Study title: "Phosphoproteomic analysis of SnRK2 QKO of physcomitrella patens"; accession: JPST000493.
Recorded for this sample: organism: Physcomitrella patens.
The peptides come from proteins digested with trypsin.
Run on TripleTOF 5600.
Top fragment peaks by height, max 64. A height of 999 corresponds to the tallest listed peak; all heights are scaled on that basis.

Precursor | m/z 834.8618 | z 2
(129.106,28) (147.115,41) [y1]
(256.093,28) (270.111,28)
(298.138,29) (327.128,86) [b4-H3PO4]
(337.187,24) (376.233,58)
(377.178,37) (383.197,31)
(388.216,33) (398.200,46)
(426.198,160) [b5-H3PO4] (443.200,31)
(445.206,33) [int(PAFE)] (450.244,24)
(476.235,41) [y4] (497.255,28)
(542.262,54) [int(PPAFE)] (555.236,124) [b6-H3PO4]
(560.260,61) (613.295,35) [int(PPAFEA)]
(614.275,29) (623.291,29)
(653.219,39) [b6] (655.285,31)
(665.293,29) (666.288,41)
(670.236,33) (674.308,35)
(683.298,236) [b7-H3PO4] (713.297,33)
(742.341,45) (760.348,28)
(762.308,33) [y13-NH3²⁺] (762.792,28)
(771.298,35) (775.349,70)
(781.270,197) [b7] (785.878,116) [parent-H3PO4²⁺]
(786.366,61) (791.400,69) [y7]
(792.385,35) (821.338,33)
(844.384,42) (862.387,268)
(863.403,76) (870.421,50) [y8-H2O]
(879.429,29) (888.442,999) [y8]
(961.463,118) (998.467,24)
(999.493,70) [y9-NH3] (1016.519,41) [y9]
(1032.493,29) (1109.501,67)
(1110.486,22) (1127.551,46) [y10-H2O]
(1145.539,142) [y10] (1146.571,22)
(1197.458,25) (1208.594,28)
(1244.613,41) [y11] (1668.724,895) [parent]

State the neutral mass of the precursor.
1667.709 Da, calculated as (m/z − 1.00728) × 2.

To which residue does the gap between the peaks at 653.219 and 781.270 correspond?
The separation is 128.051, consistent with glutamine (Q) at residue mass 128.059.

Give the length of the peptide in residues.
The peptide has 15 residues.

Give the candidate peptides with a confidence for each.
AGS[+79.9663]EVEQPPAFEAEK
Assignment confidence: 0.99
Lower-ranked matches: none

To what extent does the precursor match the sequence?
Error +0.6 ppm vs. calculated m/z 834.8613.

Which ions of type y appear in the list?
y1, y4, y7, y8, y9, y10 and y11.